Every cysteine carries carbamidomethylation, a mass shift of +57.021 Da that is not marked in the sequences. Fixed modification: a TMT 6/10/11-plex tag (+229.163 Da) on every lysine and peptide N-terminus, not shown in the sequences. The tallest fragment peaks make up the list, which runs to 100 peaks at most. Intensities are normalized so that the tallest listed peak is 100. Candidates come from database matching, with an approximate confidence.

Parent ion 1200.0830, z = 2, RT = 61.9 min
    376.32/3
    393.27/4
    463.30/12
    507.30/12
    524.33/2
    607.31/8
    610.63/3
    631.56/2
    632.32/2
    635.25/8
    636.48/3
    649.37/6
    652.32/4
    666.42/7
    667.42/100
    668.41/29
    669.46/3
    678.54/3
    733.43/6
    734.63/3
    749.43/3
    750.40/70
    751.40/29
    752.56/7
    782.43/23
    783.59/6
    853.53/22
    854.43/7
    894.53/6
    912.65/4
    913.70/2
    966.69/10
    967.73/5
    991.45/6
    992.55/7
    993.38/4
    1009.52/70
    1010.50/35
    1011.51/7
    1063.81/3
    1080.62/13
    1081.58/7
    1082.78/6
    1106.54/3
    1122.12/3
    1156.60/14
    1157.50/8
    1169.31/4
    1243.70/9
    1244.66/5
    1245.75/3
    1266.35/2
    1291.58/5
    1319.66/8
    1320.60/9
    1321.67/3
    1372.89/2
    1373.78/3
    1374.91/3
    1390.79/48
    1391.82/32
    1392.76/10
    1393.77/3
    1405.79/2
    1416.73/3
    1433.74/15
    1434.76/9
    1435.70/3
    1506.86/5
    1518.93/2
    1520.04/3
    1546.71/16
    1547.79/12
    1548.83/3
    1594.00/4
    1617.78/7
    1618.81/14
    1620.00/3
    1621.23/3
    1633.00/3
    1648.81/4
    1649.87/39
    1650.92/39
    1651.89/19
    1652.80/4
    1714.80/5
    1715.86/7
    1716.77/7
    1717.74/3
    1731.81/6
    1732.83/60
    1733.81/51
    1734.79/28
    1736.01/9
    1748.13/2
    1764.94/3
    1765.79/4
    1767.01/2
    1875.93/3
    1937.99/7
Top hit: YNQDGSDFYNLADGFSK (confidence 0.99)
Modifications: only the fixed ones
Elemental formula: C102[13C]8H157N23[15N]2O35
Monoisotopic mass: 2398.1483 Da
Mass error: +1.3 ppm
Intensity explained: 80%
Cleavages seen: 14 of 16
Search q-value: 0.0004
Neutral mass: 2398.151 Da
Order not fixed by the main ion series: G5-S6, G14-F15
Fragment annotation:
376.32: y1
463.30: y2
667.42: y4
782.43: y5
853.53: y6
966.69: y7
1080.62: y8
1243.70: y9
1390.79: y10
1649.87: y13
1764.94: y14
393.27: b1
507.30: b2
635.25: b3
750.40: b4
894.53: b6
1009.52: b7
1156.60: b8
1319.66: b9
1433.74: b10
1546.71: b11
1617.78: b12
1732.83: b13
649.37: y4-H2O
1373.78: y10-NH3
1875.93: y15-NH3
733.43: b4-NH3
991.45: b7-H2O
992.55: b7-NH3
1416.73: b10-NH3
1714.80: b13-H2O
1715.86: b13-NH3
607.31: a3
668.41: y4 isotope
734.63: b4-NH3 isotope
751.40: b4 isotope
783.59: y5 isotope
854.43: y6 isotope
967.73: y7 isotope
993.38: b7-NH3 isotope
1010.50: b7 isotope
1081.58: y8 isotope
1157.50: b8 isotope
1244.66: y9 isotope
1374.91: y10-NH3 isotope
1391.82: y10 isotope
1434.76: b10 isotope
1547.79: b11 isotope
1650.92: y13 isotope
1716.77: b13-NH3 isotope
1733.81: b13 isotope
1765.79: y14 isotope

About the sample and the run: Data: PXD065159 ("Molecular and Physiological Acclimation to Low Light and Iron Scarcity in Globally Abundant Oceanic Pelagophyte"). Sample origin: Pelagomonas calceolata. Conditions of this sample: strain: CCMP1756; material: cells; medium: Aquil synthetic seawater; mixed conditions: iron replete, deplete and resupply at high and low light, day and night, plus pooled reference; fraction: 9. The proteins underwent trypsin digestion. Setup: LTQ Orbitrap Velos, CID. Fragment masses are of low resolution, good to about 0.5 m/z.